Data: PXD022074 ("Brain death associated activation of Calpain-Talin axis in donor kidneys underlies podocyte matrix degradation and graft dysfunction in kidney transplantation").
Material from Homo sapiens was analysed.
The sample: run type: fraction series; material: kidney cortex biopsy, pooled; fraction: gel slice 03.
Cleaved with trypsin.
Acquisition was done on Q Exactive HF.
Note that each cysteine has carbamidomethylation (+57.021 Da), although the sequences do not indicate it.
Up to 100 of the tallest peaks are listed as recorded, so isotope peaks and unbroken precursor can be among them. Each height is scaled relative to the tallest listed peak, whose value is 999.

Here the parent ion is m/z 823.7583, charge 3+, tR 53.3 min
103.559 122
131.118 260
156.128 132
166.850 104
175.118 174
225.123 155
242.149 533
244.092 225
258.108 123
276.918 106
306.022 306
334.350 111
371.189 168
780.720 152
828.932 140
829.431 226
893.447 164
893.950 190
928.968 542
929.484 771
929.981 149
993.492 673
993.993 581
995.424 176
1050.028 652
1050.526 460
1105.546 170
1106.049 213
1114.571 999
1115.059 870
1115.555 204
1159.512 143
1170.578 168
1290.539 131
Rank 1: LQELEAEQQQIQEERELLSR
ID confidence: 90%
Not ruled out: none
Calculated mass: 2468.2507 Da | Precursor mass error: +1.0 ppm | Backbone bonds with an ion: 7 of 19 | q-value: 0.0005 | From protein: A-kinase anchor protein 9 (AKAP9, Q99996) | Protein positions: 1959-1978 | Measured neutral mass: 2468.253 Da | Order not shown by the fragments: L1-Q2, Q8-S19
Annotation: y18++ (1114.571), y16++ (993.492), y17++ (1050.028), y16++ iso1 (993.993), y15++ (928.968), b2 (242.149), y17++ iso1 (1050.526), y13++ iso1 (829.431), y18-H2O++ iso1 (1106.049), y14++ iso1 (893.950), y1 (175.118), y18-H2O++ (1105.546), b3 (371.189), y14++ (893.447), b2-NH3 (225.123), y13++ (828.932), internal QE (258.108)